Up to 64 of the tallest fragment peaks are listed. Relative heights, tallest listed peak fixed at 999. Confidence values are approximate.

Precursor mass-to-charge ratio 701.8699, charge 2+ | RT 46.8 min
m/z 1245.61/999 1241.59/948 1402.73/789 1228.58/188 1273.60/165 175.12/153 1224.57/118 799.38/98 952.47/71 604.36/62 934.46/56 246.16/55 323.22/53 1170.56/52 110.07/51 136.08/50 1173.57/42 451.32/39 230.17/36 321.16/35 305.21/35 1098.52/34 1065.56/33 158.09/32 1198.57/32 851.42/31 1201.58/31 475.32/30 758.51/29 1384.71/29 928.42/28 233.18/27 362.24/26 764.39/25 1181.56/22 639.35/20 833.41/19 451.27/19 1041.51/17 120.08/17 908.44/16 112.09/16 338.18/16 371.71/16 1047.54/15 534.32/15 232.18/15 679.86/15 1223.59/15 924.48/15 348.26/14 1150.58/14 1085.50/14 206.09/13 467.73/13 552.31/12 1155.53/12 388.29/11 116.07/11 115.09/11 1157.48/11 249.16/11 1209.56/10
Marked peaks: [(175.12, "y1 +R"), (338.18, "y2 +Y"), (451.27, "y3 +L"), (552.31, "y4 +T"), (639.35, "y5 +S"), (799.38, "y6 +C[Carbamidomethyl]"), (928.42, "y7 +E"), (1041.51, "y8 +L"), (362.24, "b1 +[TMTpro]-G"), (475.32, "b2 +L"), (604.36, "b3 +E"), (764.39, "b4 +C[Carbamidomethyl]"), (851.42, "b5 +S"), (952.47, "b6 +T"), (1065.56, "b7 +L"), (158.09, "y1-NH3"), (321.16, "y2-NH3"), (833.41, "b5-H2O"), (934.46, "b6-H2O"), (1047.54, "b7-H2O"), (924.48, "a6"), (1402.73, "precursor"), (112.09, "imm. R-NH3"), (136.08, "imm. Y"), (305.21, "cleaved tag")]
Hits:
#1 [TMTpro]-GLEC[Carbamidomethyl]STLYR (99%)
Mods: a TMTpro tag on the N-terminus and carbamidomethylation on C4
Chemical formula: C54[13C]7H100N14[15N]2O19S
Explained intensity: 35%
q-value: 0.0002
Organism: Rattus norvegicus
Measured neutral mass: 1401.725 Da

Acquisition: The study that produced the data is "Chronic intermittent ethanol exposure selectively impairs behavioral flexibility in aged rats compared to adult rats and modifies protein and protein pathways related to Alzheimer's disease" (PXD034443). The analysed material came from Rattus norvegicus. Recorded for this sample: material: hippocampus; time: aged (70 weeks old at start); tmt mix: ethanol gavage and water gavage rats; fraction: 23. The digestion used trypsin. These spectra were measured on Q Exactive HF.